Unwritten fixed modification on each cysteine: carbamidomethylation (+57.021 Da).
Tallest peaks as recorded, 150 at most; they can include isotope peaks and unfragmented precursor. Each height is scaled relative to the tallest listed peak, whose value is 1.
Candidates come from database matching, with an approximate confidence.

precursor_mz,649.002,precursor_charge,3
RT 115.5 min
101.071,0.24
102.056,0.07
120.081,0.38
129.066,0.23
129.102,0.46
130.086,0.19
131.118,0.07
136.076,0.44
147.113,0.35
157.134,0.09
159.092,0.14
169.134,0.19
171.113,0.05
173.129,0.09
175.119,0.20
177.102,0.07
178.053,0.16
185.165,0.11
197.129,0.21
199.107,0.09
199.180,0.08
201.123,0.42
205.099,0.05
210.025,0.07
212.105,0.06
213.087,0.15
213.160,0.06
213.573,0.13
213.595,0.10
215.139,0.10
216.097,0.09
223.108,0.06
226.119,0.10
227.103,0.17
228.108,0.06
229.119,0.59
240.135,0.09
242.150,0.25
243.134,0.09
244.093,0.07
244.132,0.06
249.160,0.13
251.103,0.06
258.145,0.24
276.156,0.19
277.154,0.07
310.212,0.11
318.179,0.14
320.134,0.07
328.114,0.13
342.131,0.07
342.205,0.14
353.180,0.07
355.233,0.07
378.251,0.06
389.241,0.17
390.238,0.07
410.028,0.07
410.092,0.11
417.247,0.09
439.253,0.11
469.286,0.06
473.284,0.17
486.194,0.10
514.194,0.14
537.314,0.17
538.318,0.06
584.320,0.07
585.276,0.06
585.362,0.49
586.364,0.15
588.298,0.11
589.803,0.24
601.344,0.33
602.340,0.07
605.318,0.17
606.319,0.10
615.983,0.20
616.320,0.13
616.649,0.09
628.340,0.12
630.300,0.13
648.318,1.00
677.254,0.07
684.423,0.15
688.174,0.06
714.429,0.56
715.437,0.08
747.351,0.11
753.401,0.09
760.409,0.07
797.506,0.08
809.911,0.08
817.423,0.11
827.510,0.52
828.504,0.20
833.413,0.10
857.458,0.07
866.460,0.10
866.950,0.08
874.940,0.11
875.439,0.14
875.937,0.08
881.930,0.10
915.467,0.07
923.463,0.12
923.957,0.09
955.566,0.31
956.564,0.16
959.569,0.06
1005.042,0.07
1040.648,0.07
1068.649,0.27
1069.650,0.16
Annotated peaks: y1 at 147.11, y2 at 276.16, y3 at 389.24, y5 at 585.36, y6 at 684.42, y7 at 797.51, y9 at 1040.65, y13^2+ at 817.42, y14^2+ at 874.94, y15^2+ at 923.46, y15^3+ at 615.98, b2 at 197.13, y1-18 at 129.10, y1-17 at 130.09, y2-18 at 258.15, a2 at 169.13, internal LVP at 310.21, internal PDD at 328.11, internal VLE at 342.21, internal PVLE at 439.25, internal PDDW at 514.19, internal PDDWY at 677.25, imm(E) at 102.06, imm(Y) at 136.08, imm(W) at 159.09, y5 iso1 at 586.36, y15^3+ iso1 at 616.32, y15^3+ iso2 at 616.65, y14^2+ iso1 at 875.44, y14^2+ iso2 at 875.94, y15^2+ iso1 at 923.96
Top candidate: VPDDWYEDKLVPVLEK
Probability correct: 99%
Next best: -
Elemental formula: C91H137N19O28
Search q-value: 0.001
From protein: RRM domain-containing protein (DPMN_181080, A0A9D4DDS2)
Position in protein: 187-202

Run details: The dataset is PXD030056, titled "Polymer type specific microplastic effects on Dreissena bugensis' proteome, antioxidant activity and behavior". This one is from Dreissena rostriformis bugensis. Recorded for this sample: material: digestive gland. The digest was prepared with trypsin. The instrument was Q Exactive HF-X.